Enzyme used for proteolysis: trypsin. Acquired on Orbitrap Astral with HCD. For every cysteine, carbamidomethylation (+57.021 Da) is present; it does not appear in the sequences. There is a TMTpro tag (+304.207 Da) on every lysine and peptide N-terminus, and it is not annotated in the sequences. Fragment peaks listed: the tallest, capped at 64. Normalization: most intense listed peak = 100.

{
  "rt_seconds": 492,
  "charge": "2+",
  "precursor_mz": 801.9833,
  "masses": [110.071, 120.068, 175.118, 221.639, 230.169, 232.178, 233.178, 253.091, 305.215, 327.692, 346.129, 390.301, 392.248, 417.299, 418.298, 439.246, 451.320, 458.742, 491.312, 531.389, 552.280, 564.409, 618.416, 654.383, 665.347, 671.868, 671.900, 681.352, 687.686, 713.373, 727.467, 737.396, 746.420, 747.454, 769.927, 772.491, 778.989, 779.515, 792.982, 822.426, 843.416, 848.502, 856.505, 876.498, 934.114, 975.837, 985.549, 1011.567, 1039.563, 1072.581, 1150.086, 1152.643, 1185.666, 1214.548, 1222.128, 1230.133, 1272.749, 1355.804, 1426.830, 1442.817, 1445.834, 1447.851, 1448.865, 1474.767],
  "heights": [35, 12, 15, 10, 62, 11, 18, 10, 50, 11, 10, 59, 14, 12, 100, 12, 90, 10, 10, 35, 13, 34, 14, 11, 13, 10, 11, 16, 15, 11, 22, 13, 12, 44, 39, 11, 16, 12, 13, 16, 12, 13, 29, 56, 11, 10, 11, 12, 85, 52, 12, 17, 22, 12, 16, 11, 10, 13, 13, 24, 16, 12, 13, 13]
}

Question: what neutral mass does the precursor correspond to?
Taking the proton mass 1.00728 off the m/z and then multiplying by 2 gives 1601.952 Da.

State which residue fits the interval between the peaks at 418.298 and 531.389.
Spacing 113.091 -> leucine or isoleucine (L/I), residue mass 113.084.

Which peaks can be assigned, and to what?
tag ion (305.22), a1 (390.30), b1 (418.30), y1 (451.32), b2 (531.39), y2 (564.41), b3 (618.42), y3 (727.47), b4 (747.45), p-H2O(2+) (792.98), a5 (848.50), y4 (856.51), b5 (876.50), y5 (985.55), a6 (1011.57), b6 (1039.56), y6 (1072.58), b7 (1152.64), y7 (1185.67)

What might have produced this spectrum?
IISEEYIK, 99%

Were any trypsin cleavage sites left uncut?
There are none.

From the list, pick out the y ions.
y1, y2, y3, y4, y5, y6 and y7.

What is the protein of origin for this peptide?
Archaemetzincin-2 (AMZ2, Q86W34), residues 102 to 109.